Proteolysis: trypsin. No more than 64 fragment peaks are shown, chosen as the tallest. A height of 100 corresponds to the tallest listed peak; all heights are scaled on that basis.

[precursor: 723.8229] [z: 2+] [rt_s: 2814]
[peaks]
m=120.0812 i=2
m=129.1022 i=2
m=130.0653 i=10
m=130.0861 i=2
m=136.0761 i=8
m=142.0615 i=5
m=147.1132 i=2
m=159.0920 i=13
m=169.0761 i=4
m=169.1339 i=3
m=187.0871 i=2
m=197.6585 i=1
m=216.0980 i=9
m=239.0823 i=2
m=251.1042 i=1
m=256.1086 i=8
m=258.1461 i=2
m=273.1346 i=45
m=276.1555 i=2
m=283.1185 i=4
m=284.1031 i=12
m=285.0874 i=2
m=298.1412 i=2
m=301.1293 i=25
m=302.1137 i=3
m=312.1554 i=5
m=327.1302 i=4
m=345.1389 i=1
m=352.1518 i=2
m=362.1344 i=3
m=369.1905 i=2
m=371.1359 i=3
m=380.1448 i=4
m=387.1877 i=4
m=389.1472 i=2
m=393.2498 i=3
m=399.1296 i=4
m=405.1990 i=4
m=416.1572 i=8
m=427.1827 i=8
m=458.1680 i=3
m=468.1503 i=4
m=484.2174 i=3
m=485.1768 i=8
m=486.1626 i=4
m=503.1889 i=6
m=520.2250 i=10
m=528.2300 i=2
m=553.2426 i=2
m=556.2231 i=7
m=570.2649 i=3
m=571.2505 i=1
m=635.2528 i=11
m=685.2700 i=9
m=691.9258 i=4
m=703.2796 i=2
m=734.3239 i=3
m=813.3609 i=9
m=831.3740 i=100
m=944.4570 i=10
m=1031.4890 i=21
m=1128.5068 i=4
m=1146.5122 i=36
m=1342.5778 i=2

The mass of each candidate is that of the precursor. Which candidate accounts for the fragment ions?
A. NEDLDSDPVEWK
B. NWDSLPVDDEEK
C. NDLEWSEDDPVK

(B)

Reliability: 99%
Matched peaks: y1 at 147.1132 | y2 at 276.1555 | y3 at 405.1990 | y4 at 520.2250 | y5 at 635.2528 | y6 at 734.3239 | y7 at 831.3740 | y8 at 944.4570 | y9 at 1031.4890 | y10 at 1146.5122 | b2 at 301.1293 | b3 at 416.1572 | b4 at 503.1889 | y1-H2O at 129.1022 | y1-NH3 at 130.0861 | y2-H2O at 258.1461 | y3-H2O at 387.1877 | y7-H2O at 813.3609 | y10-H2O at 1128.5068 | b2-H2O at 283.1185 | b2-NH3 at 284.1031 | b3-NH3 at 399.1296 | b4-H2O at 485.1768 | b4-NH3 at 486.1626 | a2 at 273.1346 | WD internal at 302.1137 | PVD internal at 312.1554 | WDS-H2O internal at 371.1359 | WDS internal at 389.1472 | PVDD internal at 427.1827 | PVDDE internal at 556.2231 | PVDDEE internal at 685.2700 | W immonium at 159.0920